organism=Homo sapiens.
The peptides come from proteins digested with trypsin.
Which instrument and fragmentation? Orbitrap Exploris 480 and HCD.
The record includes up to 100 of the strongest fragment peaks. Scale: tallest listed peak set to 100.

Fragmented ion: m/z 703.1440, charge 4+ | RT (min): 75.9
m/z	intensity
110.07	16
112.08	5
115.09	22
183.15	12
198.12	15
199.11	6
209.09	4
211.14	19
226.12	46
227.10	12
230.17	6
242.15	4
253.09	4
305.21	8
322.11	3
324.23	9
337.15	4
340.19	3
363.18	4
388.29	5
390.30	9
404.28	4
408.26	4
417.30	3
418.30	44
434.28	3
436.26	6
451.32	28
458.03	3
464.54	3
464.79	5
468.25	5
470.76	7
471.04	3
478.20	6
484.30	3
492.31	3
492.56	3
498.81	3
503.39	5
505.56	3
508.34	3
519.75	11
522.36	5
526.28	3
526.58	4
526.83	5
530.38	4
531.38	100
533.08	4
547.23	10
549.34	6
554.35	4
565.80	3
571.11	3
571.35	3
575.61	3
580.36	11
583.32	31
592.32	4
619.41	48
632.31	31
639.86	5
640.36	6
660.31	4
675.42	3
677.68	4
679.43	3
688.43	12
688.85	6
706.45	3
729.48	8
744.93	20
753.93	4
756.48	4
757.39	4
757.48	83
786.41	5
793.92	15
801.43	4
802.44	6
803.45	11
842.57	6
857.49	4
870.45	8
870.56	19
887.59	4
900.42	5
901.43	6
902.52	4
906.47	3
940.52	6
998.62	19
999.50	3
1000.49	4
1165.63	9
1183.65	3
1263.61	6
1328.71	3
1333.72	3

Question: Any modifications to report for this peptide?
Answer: Yes - a TMTpro tag on the N-terminus, phosphorylation on S16 and a TMTpro tag on K19.

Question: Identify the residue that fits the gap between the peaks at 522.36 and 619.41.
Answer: It works out to 97.05, which fits proline (P) (residue mass 97.05).

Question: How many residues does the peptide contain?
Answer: 19 residues long.

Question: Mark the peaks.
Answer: 451.32 y1 +K[+304.2071], 522.36 y2 +A, 619.41 y3 +P, 786.41 y4 +S[+79.9663], 901.43 y5 +D, 519.75 y6(2+) +H, 1263.61 y8 +PQ, 632.31 y8(2+), 688.85 y9(2+) +L, 793.92 y11(2+) +PL, 906.47 y13(2+) +PQ, 418.30 b1 +[+304.2071]-L, 531.38 b2 +L, 757.48 b4 +PE, 870.56 b5 +L, 998.62 b6 +Q, 688.43 y4-H3PO4, 803.45 y5-H3PO4, 940.52 y6-H3PO4, 470.76 y6-H3PO4(2+), 1165.63 y8-H3PO4, 583.32 y8-H3PO4(2+), 639.86 y9-H3PO4(2+), 744.93 y11-H3PO4(2+), 857.49 y13-H3PO4(2+), 390.30 a1, 503.39 a2, 729.48 a4, 842.57 a5, 183.15 int. LP-CO, 198.12 int. QP-CO, 199.11 int. PE-CO, 209.09 int. PE-H2O, 211.14 int. LP, 226.12 int. QP, 227.10 int. PE, 242.15 int. LQ, 253.09 int. HD, 324.23 int. PLL, 340.19 int. LPE, 363.18 int. PQH, 436.26 int. PQPL, 468.25 int. PELQ, 478.20 int. PQHD, 549.34 int. PQPLL, 110.07 Imm-H, 305.21 cleaved tag, 640.36 y9-H3PO4(2+) M+1

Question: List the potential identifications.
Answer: {"[+304.2071]-LLPELQPQPLLPQHDS[+79.9663]PAK[+304.2071]": "99%"}

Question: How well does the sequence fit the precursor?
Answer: The theoretical m/z is 703.1432, which gives an error of +1.2 ppm.

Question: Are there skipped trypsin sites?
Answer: No site was missed.